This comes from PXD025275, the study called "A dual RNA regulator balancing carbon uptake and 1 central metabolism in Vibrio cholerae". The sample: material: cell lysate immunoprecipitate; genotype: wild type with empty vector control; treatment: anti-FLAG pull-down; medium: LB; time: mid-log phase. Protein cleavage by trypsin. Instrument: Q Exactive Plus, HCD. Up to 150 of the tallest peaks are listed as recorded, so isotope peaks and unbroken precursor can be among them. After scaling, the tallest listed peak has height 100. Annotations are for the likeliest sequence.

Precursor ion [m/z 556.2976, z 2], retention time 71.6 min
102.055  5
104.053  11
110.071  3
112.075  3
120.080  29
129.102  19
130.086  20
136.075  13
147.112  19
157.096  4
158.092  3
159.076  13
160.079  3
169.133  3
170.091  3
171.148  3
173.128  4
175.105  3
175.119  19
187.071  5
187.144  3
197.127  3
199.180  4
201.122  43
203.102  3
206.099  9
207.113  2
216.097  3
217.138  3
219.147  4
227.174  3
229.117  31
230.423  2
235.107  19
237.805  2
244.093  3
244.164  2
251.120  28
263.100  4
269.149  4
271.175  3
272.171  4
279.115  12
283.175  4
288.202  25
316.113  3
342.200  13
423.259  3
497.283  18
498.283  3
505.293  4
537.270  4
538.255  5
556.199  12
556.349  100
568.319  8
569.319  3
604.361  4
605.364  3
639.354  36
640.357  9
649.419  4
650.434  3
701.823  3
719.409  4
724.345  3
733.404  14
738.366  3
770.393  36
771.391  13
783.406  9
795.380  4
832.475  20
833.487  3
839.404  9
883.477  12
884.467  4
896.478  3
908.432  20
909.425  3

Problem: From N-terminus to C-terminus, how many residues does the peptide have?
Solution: A total of 11 residues.

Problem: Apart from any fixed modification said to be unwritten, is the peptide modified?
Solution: No, nothing to report.

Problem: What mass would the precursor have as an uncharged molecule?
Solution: In daltons, 1110.581, from (m/z − 1.00728) × 2.

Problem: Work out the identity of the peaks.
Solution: 175.119: y1, 272.171: y2, 497.283: y5, 568.319: y6, 639.354: y7, 770.393: y8, 883.477: y9, 229.117: b2, 342.200: b3, 783.406: b8, 158.092: y1-NH3, 201.122: a2, 104.053: Imm-M, 498.283: y5 13C, 569.319: y6 13C, 640.357: y7 13C, 771.391: y8 13C

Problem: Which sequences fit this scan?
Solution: DLLMAAPAGPR
Certainty: secure

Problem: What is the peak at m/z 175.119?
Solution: The peak at m/z 175.119 is assigned to y1, which represents the last residue (R), charge 1+.

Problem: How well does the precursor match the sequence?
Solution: By calculation the m/z is 556.3001, which means an error of -4.4 ppm.

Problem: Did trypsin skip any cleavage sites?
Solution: Zero missed sites.

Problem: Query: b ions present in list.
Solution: b2, b3 and b8.